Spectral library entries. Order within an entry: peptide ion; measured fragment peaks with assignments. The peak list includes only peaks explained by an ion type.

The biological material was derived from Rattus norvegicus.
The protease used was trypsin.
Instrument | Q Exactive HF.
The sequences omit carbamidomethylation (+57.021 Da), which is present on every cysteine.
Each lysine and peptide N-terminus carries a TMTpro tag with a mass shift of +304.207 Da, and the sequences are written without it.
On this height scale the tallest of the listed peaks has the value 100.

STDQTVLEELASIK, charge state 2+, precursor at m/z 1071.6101
305.2145 ; intensité 22 "intact tag"
372.1765 ; intensité 5 "internal LEE"
392.2465 ; intensité 28 "b1"
451.3199 ; intensité 100 "y1"
493.2933 ; intensité 11 "b2"
564.4041 ; intensité 32 "y2"
608.3213 ; intensité 66 "b3"
651.4362 ; intensité 68 "y3"
708.3848 ; intensité 7 "a4"
722.4734 ; intensité 50 "y4"
736.3799 ; intensité 31 "b4"
809.4325 ; intensité 6 "a5"
819.4167 ; intensité 9 "b5-H2O"
835.5571 ; intensité 32 "y5"
837.4275 ; intensité 57 "b5"
908.5017 ; intensité 12 "a6"
918.4855 ; intensité 23 "b6-H2O"
936.4955 ; intensité 83 "b6"
946.5900 ; intensité 5 "y6-H2O"
964.6002 ; intensité 32 "y6"
1049.5811 ; intensité 64 "b7"
1075.6333 ; intensité 6 "y7-H2O"
1093.6431 ; intensité 33 "y7"
1178.6226 ; intensité 62 "b8"
1206.7268 ; intensité 44 "y8"
1279.6733 ; intensité 5 "a9"
1305.7975 ; intensité 15 "y9"
1307.6658 ; intensité 65 "b9"
1392.7540 ; intensité 5 "a10"
1406.8433 ; intensité 12 "y10"
1420.7502 ; intensité 47 "b10"
1491.7866 ; intensité 45 "b11"
1517.8822 ; intensité 4 "y11-NH3"
1534.9056 ; intensité 15 "y11"
1560.8088 ; intensité 18 "b12-H2O"
1578.8190 ; intensité 17 "b12"
1673.8929 ; intensité 20 "b13-H2O"
1750.9767 ; intensité 5 "y13"
Confidence: very high

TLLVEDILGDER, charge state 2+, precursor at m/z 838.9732
158.0922 ; intensité 2 "y1-NH3"
175.1188 ; intensité 12 "y1"
286.1508 ; intensité 1 "y2-H2O"
287.1348 ; intensité 2 "y2-NH3"
304.1613 ; intensité 43 "y2"
305.2142 ; intensité 4 "intact tag"
344.1439 ; intensité 1 "internal VED"
378.2670 ; intensité 1 "a1"
406.2617 ; intensité 8 "b1"
459.1831 ; intensité 2 "y4-NH3"
476.2095 ; intensité 2 "y4"
491.3513 ; intensité 1 "a2"
501.3357 ; intensité 1 "b2-H2O"
519.3458 ; intensité 8 "b2"
572.2667 ; intensité 2 "y5-NH3"
589.2934 ; intensité 3 "y5"
604.4357 ; intensité 1 "a3"
632.4298 ; intensité 13 "b3"
702.3776 ; intensité 30 "y6"
731.4982 ; intensité 8 "b4"
800.3773 ; intensité 1 "y7-NH3"
817.4039 ; intensité 7 "y7"
860.5408 ; intensité 4 "b5"
946.4468 ; intensité 5 "y8"
975.5677 ; intensité 20 "b6"
1045.5154 ; intensité 7 "y9"
1088.6523 ; intensité 6 "b7"
1158.5992 ; intensité 7 "y10"
1201.7362 ; intensité 3 "b8"
1271.6838 ; intensité 8 "y11"
1373.7856 ; intensité 7 "b10"
1676.9374 ; intensité 100 "parent"
Confidence: very high

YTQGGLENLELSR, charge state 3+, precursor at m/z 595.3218
158.0923 ; intensité 7 "y1-NH3"
175.1189 ; intensité 20 "y1"
186.0873 ; intensité 5 "internal QG"
200.1394 ; intensité 4 "internal NL-CO"
215.1390 ; intensité 4 "internal LE-CO"
226.0822 ; intensité 5 "internal EN-H2O"
228.1342 ; intensité 7 "internal NL"
243.1339 ; intensité 6 "internal LE"
244.0927 ; intensité 5 "internal EN"
245.1244 ; intensité 6 "y2-NH3"
262.1512 ; intensité 11 "y2"
305.2143 ; intensité 24 "intact tag"
339.1662 ; intensité 7 "internal LEN-H2O"
357.1769 ; intensité 9 "internal LEN"
358.2086 ; intensité 4 "y3-NH3"
375.2350 ; intensité 22 "y3"
440.2827 ; intensité 100 "a1"
504.2777 ; intensité 26 "y4"
541.3302 ; intensité 7 "a2"
551.3148 ; intensité 60 "b2-H2O"
569.3253 ; intensité 38 "b2"
617.3628 ; intensité 24 "y5"
669.3906 ; intensité 5 "a3"
697.3864 ; intensité 8 "b3"
714.3778 ; intensité 10 "y6-NH3"
731.4050 ; intensité 56 "y6"
754.4068 ; intensité 5 "b4"
794.4000 ; intensité 7 "b5-NH3"
811.4268 ; intensité 15 "b5"
842.4364 ; intensité 10 "y7-H2O"
843.4247 ; intensité 10 "y7-NH3"
860.4455 ; intensité 54 "y7"
973.5313 ; intensité 14 "y8"
1030.5531 ; intensité 25 "y9"
1070.5515 ; intensité 6 "y10-NH3"
1087.5746 ; intensité 73 "y10"
1197.6206 ; intensité 8 "y11-H2O"
1198.6066 ; intensité 11 "y11-NH3"
1215.6333 ; intensité 5 "y11"
Confidence: very high

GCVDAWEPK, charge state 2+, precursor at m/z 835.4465
159.0917 ; intensité 4 "imm W"
305.2144 ; intensité 16 "intact tag"
362.2359 ; intensité 5 "b1"
451.3199 ; intensité 16 "y1"
522.2667 ; intensité 9 "b2"
548.3727 ; intensité 86 "y2"
593.3400 ; intensité 6 "a3"
621.3343 ; intensité 7 "b3"
659.4048 ; intensité 9 "y3-H2O"
677.4161 ; intensité 12 "y3"
736.3622 ; intensité 42 "b4"
779.4056 ; intensité 5 "a5"
807.3987 ; intensité 33 "b5"
863.4946 ; intensité 10 "y4"
934.5319 ; intensité 13 "y5"
965.4828 ; intensité 14 "a6"
993.4766 ; intensité 28 "b6"
1049.5596 ; intensité 7 "y6"
1094.5267 ; intensité 8 "a7"
1122.5212 ; intensité 58 "b7"
1669.8890 ; intensité 100 "parent"
Confidence: very high